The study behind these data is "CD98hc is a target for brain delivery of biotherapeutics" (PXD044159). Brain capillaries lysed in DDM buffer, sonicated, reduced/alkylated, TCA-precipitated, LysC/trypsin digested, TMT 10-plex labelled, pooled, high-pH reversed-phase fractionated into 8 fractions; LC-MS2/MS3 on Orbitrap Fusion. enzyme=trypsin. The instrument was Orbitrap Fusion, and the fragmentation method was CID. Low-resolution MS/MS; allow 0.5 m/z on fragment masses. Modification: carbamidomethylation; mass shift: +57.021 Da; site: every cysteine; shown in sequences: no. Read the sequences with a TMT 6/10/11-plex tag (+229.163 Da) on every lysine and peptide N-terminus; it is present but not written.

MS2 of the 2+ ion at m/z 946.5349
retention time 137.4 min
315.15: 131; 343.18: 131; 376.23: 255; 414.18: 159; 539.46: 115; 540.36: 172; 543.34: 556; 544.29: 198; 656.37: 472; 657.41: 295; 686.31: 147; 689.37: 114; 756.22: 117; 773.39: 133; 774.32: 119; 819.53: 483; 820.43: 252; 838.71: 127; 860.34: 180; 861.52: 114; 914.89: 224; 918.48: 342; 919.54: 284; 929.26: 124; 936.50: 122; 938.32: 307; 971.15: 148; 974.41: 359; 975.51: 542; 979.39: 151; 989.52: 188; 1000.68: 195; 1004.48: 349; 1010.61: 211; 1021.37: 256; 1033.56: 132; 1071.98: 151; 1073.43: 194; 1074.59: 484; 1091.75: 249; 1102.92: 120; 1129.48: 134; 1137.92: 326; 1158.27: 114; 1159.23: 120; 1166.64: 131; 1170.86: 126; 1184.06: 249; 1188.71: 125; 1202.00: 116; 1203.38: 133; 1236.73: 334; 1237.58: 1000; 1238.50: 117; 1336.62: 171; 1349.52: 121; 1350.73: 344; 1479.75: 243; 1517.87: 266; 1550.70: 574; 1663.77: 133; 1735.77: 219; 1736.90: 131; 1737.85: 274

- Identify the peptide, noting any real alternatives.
  LAEIYVNSSFYK
ID confidence: 0.99

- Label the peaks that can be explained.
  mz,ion
315.15,a1
343.18,b1
376.23,y1
414.18,b2
543.34,b3
544.29,b3 isotope
656.37,b4
686.31,y3
773.39,y4
819.53,b5
820.43,b5 isotope
860.34,y5
861.52,y5 isotope
918.48,b6
938.32,precursor-NH3++
974.41,y6
1073.43,y7
1236.73,y8
1336.62,b10-NH3

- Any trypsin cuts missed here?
  No.

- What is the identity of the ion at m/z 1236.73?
  It is y8 at m/z 1236.73: the last 8 residues (YVNSSFYK), charge 1+.